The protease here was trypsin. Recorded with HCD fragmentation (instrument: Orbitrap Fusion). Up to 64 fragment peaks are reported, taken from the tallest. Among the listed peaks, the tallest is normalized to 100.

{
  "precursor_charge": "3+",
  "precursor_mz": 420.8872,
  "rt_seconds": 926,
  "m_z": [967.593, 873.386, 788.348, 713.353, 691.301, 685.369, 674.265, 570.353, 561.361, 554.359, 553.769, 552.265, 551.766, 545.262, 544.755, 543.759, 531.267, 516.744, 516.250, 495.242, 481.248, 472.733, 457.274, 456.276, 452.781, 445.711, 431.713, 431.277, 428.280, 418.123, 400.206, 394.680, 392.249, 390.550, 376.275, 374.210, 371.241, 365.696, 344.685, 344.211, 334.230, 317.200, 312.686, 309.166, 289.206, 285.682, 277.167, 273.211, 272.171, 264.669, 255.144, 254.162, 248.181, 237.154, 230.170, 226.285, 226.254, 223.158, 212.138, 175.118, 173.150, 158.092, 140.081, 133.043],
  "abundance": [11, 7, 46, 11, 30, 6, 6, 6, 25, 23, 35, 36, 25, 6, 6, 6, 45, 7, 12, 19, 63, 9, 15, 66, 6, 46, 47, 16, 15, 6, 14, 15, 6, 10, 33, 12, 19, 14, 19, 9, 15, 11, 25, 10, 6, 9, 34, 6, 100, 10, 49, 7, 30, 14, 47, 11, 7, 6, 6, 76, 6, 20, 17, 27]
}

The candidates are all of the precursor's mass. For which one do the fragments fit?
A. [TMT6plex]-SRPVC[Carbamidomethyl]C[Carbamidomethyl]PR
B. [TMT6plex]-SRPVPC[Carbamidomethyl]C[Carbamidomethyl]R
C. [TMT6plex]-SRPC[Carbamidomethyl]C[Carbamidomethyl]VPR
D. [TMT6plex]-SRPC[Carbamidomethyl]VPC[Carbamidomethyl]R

C, sequence [TMT6plex]-SRPC[Carbamidomethyl]C[Carbamidomethyl]VPR. Matched b and y ions per candidate: 11 for A, 9 for B, 15 for C and 11 for D.

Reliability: almost certain
Annotated peaks:
- 175.118: y1
- 272.171: y2
- 371.241: y3
- 531.267: y4
- 691.301: y5
- 788.348: y6
- 394.680: y6++
- 472.733: y7++
- 317.200: b1
- 237.154: b2++
- 570.353: b3
- 285.682: b3++
- 365.696: b4++
- 445.711: b5++
- 495.242: b6++
- 158.092: y1-NH3
- 254.162: y2-H2O
- 255.144: y2-NH3
- 674.265: y5-NH3
- 456.276: b2-NH3
- 277.167: b3-NH3++
- 713.353: b4-NH3
- 873.386: b5-NH3
- 289.206: a1
- 418.123: int(PC[Carbamidomethyl]C[Carbamidomethyl])
- 133.043: imm(C(cam))
- 230.170: tag ion